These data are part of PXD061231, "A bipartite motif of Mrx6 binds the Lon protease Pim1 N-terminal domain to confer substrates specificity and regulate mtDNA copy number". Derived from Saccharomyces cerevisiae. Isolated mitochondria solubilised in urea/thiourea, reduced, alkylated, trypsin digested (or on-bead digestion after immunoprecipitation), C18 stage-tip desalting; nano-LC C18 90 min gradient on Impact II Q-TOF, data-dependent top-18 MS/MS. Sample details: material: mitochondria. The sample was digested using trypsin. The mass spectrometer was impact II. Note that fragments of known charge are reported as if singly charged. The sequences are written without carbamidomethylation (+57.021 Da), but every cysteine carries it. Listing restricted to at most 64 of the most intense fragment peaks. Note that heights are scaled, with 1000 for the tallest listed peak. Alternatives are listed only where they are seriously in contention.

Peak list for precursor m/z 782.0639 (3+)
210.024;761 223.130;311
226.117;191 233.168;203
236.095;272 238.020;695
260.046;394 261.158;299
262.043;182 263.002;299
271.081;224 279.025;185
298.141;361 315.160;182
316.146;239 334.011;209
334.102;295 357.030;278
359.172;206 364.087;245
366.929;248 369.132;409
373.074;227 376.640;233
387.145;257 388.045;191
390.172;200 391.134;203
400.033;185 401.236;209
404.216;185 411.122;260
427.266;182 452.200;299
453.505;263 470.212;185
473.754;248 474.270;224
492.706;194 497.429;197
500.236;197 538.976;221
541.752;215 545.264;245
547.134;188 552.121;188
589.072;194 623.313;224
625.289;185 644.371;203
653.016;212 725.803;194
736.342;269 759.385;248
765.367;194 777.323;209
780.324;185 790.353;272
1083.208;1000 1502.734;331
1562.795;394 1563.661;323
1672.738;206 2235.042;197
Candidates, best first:
- LSDLQSAADVVCPTGDLNKVNK: toss-up, 60%
Observed mass: 2343.170 Da
Ion assignments: y2 at 261.158 | b3-H2O at 298.141 | b3 at 316.146 | y11(2+) at 623.313